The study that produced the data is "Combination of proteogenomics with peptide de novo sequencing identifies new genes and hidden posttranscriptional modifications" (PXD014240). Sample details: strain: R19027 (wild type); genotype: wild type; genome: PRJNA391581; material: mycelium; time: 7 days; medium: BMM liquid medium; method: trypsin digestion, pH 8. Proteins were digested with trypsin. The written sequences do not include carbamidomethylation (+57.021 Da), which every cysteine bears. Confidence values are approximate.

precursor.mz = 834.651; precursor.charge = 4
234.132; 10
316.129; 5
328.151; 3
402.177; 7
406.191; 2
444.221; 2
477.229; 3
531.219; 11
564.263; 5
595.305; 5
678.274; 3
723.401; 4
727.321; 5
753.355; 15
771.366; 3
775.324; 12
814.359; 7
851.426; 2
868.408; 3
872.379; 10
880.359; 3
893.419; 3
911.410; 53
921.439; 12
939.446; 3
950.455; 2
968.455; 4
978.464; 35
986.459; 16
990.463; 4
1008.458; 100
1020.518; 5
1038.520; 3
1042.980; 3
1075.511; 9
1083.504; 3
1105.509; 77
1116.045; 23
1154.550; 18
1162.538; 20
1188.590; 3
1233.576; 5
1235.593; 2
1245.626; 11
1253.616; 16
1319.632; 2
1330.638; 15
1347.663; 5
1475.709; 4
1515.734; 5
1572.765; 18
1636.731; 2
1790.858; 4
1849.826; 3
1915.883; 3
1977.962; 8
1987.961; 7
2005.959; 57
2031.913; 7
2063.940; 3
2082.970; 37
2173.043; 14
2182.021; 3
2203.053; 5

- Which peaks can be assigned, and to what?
  * 1008.458 = y10
* 1105.509 = y11
* 2005.959 = b18
* 911.410 = y9
* 2082.970 = y21
* 1116.045 = b21 2+
* 1162.538 = y12
* 1154.550 = b10
* 986.459 = b8
* 1253.616 = b11
* 1330.638 = y14
* 531.219 = b4
* 1977.962 = a18
* 814.359 = y8
* 1987.961 = b18-H2O
* 402.177 = b3
* 564.263 = y6
* 1233.576 = y13
* 316.129 = int WE
* 595.305 = int PTEPAV
* 727.321 = y7
* 990.463 = y10-H2O
* 968.455 = b8-H2O
* 477.229 = y5
* 2182.021 = y22
* 1083.504 = b9
* 328.151 = int PTE
* 851.426 = b15-NH3 2+
* 444.221 = int WEK
* 1235.593 = b11-H2O
* 406.191 = y4

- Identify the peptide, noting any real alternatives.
  SQWEKPTEPAVPPRDESAPAGPPPSYSAGDSK (99%)

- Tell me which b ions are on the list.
  b3, b4, b8, b9, b10, b11, b18 and b21.